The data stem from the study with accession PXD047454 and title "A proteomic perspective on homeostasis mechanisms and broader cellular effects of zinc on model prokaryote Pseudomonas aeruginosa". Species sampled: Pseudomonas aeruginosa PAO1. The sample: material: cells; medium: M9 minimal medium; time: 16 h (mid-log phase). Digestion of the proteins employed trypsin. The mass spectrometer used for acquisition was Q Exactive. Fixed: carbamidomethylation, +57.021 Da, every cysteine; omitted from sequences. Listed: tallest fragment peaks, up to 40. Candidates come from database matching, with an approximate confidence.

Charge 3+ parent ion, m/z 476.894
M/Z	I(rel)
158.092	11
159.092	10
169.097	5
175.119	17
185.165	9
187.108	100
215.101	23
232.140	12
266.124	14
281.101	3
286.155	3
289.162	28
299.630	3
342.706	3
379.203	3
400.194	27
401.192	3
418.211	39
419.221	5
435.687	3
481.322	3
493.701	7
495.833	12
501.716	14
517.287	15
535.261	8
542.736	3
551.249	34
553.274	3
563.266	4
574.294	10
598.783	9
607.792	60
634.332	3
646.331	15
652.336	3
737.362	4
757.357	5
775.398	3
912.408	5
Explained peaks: 158.092 is y1-NH3, 175.119 is y1, 187.108 is a2, 215.101 is b2, 232.140 is y2, 289.162 is y3, 400.194 is y4-H2O, 435.687 is y8-H2O++, 501.716 is y9++, 542.736 is y10-NH3++, 551.249 is y10++, 574.294 is y6, 598.783 is y11-H2O++, 607.792 is y11++, 737.362 is y7, 912.408 is b8
Best match: DVLVNEYGVEGGR and a sodium ion in place of a proton (+21.982 Da), position not fixed by the fragments
Chance of being right: 0.90
Protein's organism: Pseudomonas aeruginosa | Observed mass: 1427.660 Da